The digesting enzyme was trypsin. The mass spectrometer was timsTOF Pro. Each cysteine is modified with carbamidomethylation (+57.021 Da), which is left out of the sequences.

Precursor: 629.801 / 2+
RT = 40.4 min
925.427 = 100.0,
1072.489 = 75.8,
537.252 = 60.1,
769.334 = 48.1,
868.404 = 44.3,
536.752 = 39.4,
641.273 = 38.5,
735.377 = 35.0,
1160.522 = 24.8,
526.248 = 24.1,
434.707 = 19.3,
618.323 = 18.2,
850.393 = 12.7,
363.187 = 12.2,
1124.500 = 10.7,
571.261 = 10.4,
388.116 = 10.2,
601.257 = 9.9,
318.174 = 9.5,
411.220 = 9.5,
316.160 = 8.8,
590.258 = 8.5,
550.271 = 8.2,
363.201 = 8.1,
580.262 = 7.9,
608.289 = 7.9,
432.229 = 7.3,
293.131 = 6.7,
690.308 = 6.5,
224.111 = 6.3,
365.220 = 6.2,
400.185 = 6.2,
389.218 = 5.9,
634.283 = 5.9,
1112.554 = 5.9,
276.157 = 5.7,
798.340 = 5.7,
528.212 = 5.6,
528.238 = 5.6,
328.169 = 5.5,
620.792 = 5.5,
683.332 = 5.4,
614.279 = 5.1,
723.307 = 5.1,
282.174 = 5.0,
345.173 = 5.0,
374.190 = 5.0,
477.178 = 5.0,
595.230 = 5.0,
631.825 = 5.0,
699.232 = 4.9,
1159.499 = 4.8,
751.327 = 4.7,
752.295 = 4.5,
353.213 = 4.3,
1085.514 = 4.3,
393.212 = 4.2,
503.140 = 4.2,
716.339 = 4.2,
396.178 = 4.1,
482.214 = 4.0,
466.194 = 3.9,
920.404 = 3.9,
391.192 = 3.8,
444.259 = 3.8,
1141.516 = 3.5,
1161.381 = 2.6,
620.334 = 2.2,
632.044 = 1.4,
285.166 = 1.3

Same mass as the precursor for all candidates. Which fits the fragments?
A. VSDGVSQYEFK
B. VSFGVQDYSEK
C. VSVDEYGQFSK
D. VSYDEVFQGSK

B: VSFGVQDYSEK. Per candidate, the matched b and y ions number 3 for A, 13 for B, 3 for C and 3 for D.

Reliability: 99%
Assigned peaks:
276.157 y2
363.187 y3
526.248 y4
641.273 y5
769.334 y6
868.404 y7
434.707 y7(2+)
925.427 y8
1072.489 y9
536.752 y9(2+)
580.262 y10(2+)
391.192 b4
618.323 b6
345.173 y3-H2O
751.327 y6-H2O
752.295 y6-NH3
850.393 y7-H2O
528.238 y9-NH3(2+)
1141.516 y10-H2O
571.261 y10-H2O(2+)
316.160 b3-H2O
363.201 a4
620.792 p-H2O(2+)
400.185 internal GVQD